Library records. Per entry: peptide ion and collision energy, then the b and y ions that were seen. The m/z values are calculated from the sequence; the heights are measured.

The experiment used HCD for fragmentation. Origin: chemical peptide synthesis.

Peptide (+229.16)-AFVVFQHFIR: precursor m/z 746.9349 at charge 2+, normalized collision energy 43
646.413 1.00 (b4)
547.344 0.80 (b3)
301.207 0.72 (b1)
448.276 0.67 (b2)
921.540 0.55 (b6)
175.119 0.54 (y1)
793.481 0.44 (b5)
1192.663 0.19 (y9)
572.330 0.18 (y4)
946.526 0.15 (y7)
435.271 0.14 (y3)
1045.594 0.14 (y8)
288.203 0.13 (y2)
847.457 0.13 (y6)
529.803 0.12 (b7^2)
700.389 0.08 (y5)
1058.599 0.05 (b7)
603.337 0.04 (b8^2)

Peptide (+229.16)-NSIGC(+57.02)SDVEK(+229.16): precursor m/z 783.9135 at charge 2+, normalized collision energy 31
963.440 1.00 (b7)
1023.498 0.99 (y7)
604.387 0.95 (y3)
544.329 0.67 (b3)
376.276 0.64 (y1)
1191.551 0.51 (b9)
431.245 0.50 (b2)
344.213 0.48 (b1)
1223.614 0.36 (y9)
1136.582 0.30 (y8)
505.318 0.29 (y2)
806.446 0.29 (y5)
601.351 0.22 (b4)
761.381 0.21 (b5)
719.414 0.19 (y4)
1062.509 0.19 (b8)
966.476 0.15 (y6)
848.413 0.06 (b6)

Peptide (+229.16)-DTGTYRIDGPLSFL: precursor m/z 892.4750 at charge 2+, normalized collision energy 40
576.298 1.00 (b8^2)
345.197 0.41 (b1)
604.314 0.32 (b4)
767.377 0.15 (b5)
1439.753 0.12 (y13)
753.393 0.11 (b12^2)
503.266 0.10 (b3)
279.170 0.09 (y2)
604.809 0.09 (b9^2)
709.878 0.09 (b11^2)
446.245 0.08 (b2)
1151.589 0.08 (b8)
653.335 0.06 (b10^2)
923.478 0.05 (b6)
518.785 0.04 (b7^2)
826.928 0.04 (b13^2)
1338.705 0.03 (y12)
132.102 0.02 (y1)
1208.611 0.02 (b9)
1281.684 0.02 (y11)
633.361 0.01 (y6)
1036.562 0.01 (b7)

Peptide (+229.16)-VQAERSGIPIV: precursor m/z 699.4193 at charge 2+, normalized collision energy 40
329.239 1.00 (b1)
584.338 0.96 (b9^2)
231.170 0.83 (y2)
328.223 0.83 (y3)
479.269 0.83 (b7^2)
1069.600 0.67 (y10)
457.297 0.62 (b2)
1070.616 0.62 (b8)
535.811 0.58 (b8^2)
657.377 0.50 (b4)
407.243 0.42 (b5^2)
528.334 0.38 (b3)
640.880 0.38 (b10^2)
957.531 0.33 (b7)
741.462 0.29 (y7)
441.307 0.21 (y4)
450.759 0.17 (b6^2)
813.478 0.08 (b5)
870.504 0.08 (y8)

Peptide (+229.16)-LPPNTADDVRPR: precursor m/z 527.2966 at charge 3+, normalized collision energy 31
264.174 1.00 (y4^2)
619.318 0.57 (y11^2)
343.254 0.33 (b1)
1053.541 0.26 (b8)
321.688 0.24 (y5^2)
654.859 0.10 (b10^2)
272.172 0.09 (y2)
175.119 0.08 (y1)
938.514 0.08 (b7)
757.395 0.06 (y6)
570.791 0.05 (y10^2)
703.385 0.05 (b11^2)
642.368 0.04 (y5)
440.307 0.03 (b2)
752.450 0.03 (b5)
828.432 0.03 (y7)
379.201 0.02 (y6^2)
465.244 0.02 (y8^2)
214.640 0.01 (y3^2)
414.720 0.01 (y7^2)
823.488 0.01 (b6)
929.480 0.01 (y8)
1140.576 0.01 (y10)

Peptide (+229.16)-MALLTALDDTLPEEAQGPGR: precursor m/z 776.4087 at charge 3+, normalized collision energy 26
940.448 1.00 (y9)
470.728 0.23 (y9^2)
830.501 0.15 (b6)
386.215 0.08 (y4)
658.416 0.08 (b4)
759.464 0.08 (b5)
943.585 0.08 (b7)
1274.686 0.08 (b10)
1387.770 0.08 (b11)
585.310 0.04 (y6)
1053.532 0.04 (y10)
1058.612 0.04 (b8)

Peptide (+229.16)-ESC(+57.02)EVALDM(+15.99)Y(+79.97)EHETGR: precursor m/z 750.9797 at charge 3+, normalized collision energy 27
905.424 1.00 (b6)
617.216 0.86 (y9^2)
673.758 0.74 (y10^2)
735.318 0.72 (b4)
834.386 0.61 (b5)
559.702 0.50 (y8^2)
333.188 0.38 (y3)
709.276 0.37 (y11^2)
1233.424 0.34 (y9)
599.290 0.32 (y5)
1018.508 0.32 (b7)
462.231 0.31 (y4)
959.876 0.24 (b13^2)
895.354 0.23 (b12^2)
971.362 0.23 (y7)
1133.535 0.23 (b8)
232.140 0.21 (y2)
300.148 0.19 (y5^2)
728.332 0.18 (y6)
175.119 0.15 (y1)
1118.397 0.15 (y8)
1346.508 0.14 (y10)
486.185 0.11 (y7^2)
606.275 0.10 (b3)
946.863 0.10 (y15^2)
758.811 0.09 (y12^2)
1010.399 0.07 (b14^2)
1417.545 0.07 (y11)
446.245 0.05 (b2)

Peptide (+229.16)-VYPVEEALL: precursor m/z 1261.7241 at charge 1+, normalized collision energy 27
492.302 1.00 (b2)
329.239 0.48 (b1)
1017.545 0.34 (b7)
688.423 0.27 (b4)
817.466 0.24 (b5)
946.508 0.22 (b6)
770.429 0.18 (y7)
1130.630 0.17 (b8)
933.493 0.14 (y8)
589.355 0.06 (b3)

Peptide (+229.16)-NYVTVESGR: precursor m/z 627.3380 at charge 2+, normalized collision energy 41
319.172 1.00 (y3)
707.393 0.94 (b4)
507.276 0.80 (b2)
344.213 0.77 (b1)
606.345 0.73 (b3)
175.119 0.72 (y1)
648.331 0.34 (y6)
910.463 0.34 (y8)
747.400 0.29 (y7)
806.461 0.27 (b5)
935.504 0.27 (b6)
448.215 0.15 (y4)
547.283 0.15 (y5)
232.140 0.13 (y2)
1022.536 0.03 (b7)